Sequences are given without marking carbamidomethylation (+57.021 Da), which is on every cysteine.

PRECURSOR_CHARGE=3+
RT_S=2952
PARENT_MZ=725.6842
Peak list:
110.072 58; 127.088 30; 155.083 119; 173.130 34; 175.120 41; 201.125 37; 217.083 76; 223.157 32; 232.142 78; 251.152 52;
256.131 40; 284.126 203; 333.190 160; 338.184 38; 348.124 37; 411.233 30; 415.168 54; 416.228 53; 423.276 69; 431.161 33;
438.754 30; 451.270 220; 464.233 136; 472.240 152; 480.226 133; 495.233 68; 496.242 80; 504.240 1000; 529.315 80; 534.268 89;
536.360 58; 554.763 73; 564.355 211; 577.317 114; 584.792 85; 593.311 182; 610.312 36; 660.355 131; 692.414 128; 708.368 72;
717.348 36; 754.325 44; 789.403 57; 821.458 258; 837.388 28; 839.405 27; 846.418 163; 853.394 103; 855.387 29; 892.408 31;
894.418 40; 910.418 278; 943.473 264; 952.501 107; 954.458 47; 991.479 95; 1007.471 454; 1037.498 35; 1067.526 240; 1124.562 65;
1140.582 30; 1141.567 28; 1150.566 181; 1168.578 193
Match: ISIHIQEMDTPGEM[+15.9949]LMTGR
Confidence in the match: medium, 70%
Not ruled out: ISIHIQEMDTPGEMLM[+15.9949]TGR, very low, 25%
Localization is not certain.
Protein's organism: Homo sapiens; Measured neutral mass: 2174.031 Da
Assignments, assuming the first: 504.240 is y9++ | 1007.471 is y9 | 910.418 is y8 | 943.473 is y9-CH4SO | 821.458 is b7 | 1067.526 is b9 | 451.270 is b4 | 564.355 is b5 | 284.126 is int PGE | 1168.578 is b10 | 1150.566 is b10-H2O | 846.418 is y8-CH4SO | 333.190 is y3 | 472.240 is y9-CH4SO++ | 464.233 is y4 | 660.355 is y6-CH4SO | 692.414 is b6 | 155.083 is int PG | 577.317 is y5 | 952.501 is b8 | 853.394 is y7 | 534.268 is b9++ | 584.792 is b10++ | 232.142 is y2 | 217.083 is int DT | 554.763 is y10++ | 423.276 is a4 | 495.233 is y9-H2O++ | 536.360 is a5 | 110.072 is Imm-H | 789.403 is y7-CH4SO | 251.152 is int IH | 175.120 is y1 | 256.131 is int TPG | 338.184 is int SIH | 348.124 is int MDT | 201.125 is b2 | 717.348 is b13-H2O++ | 173.130 is a2 | 431.161 is int PGEM[+15.9949] | 223.157 is int IH-CO | 892.408 is y8-H2O | 411.233 is b7++ | 1140.582 is a10 | 127.088 is int PG-CO

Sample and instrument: The sample under study is from Homo sapiens. Digested with trypsin. Fragmentation: HCD.